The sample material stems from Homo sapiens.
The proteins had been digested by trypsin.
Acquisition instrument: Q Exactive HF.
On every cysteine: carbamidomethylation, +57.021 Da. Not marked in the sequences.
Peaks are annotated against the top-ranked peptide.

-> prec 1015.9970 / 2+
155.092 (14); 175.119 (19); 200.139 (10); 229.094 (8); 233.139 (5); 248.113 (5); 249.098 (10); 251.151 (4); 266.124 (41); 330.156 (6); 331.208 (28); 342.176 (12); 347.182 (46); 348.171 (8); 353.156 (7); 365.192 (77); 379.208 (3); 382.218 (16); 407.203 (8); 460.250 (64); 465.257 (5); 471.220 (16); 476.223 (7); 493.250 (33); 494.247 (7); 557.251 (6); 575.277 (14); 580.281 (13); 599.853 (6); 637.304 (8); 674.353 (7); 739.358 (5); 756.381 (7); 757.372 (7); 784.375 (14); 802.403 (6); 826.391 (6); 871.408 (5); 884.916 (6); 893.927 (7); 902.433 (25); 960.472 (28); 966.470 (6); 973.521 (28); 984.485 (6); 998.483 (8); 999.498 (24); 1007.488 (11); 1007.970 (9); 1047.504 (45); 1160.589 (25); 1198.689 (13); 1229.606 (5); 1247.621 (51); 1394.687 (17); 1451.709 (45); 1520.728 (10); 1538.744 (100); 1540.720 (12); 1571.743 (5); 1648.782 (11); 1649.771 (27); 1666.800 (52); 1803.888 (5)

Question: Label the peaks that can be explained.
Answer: 175.12 [y1 +R], 331.21 [y3 +GV], 460.25 [y4 +E], 575.28 [y5 +D], 802.40 [y7 +QV], 960.47 [y9 +GT], 1047.50 [y10 +S], 1160.59 [y11 +L], 1247.62 [y12 +S], 1394.69 [y13 +F], 1451.71 [y14 +G], 1538.74 [y15 +S], 1666.80 [y16 +Q], 902.43 [y17++ +H], 365.19 [b3 +NLH], 493.25 [b4 +Q], 580.28 [b5 +S], 637.30 [b6 +G], 784.38 [b7 +F], 871.41 [b8 +S], 984.49 [b9 +L], 1571.74 [b15], 1520.73 [y15-H2O], 1648.78 [y16-H2O], 1649.77 [y16-NH3], 893.93 [y17-NH3++], 347.18 [b3-H2O], 476.22 [b4-NH3], 966.47 [b9-H2O], 200.14 [a2], 465.26 [a4], 756.38 [a7], 1007.49 [precursor-NH3++], 251.15 [internal LH], 266.12 [internal HQ], 353.16 [internal HQS], 379.21 [internal LHQ]

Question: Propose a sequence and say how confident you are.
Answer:
1. NLHQSGFSLSGTQVDEGVR (very strong)

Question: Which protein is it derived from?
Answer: Dihydropyrimidinase-related protein 3 (DPYSL3, Q14195), residues 532 to 550.

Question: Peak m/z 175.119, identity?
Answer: The m/z 175.119 peak is y1, meaning the last residue (R), charge 1+.